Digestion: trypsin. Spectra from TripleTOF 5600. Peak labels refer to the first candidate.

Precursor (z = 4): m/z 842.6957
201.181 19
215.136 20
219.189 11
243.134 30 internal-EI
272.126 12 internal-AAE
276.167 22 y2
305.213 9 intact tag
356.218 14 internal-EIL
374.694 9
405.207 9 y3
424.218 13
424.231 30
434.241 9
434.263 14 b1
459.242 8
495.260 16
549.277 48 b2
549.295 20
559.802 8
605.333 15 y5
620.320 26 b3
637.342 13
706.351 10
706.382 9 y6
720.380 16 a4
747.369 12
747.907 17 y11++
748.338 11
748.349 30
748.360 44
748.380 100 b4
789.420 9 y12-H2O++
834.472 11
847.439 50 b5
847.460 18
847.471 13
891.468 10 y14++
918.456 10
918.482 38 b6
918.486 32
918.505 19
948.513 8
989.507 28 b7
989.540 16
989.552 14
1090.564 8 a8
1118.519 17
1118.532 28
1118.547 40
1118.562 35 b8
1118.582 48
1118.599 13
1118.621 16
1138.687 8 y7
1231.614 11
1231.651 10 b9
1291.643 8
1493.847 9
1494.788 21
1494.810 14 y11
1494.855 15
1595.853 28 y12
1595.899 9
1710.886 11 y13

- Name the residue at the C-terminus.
  The residue is arginine (R).

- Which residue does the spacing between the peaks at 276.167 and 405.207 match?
  Taking the difference yields 129.040, in agreement with glutamate (E), residue mass 129.043.

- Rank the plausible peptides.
  [iTRAQ8plex]-EDAQVAAEILEIADTPSGDK[iTRAQ8plex]TSLETR, almost certain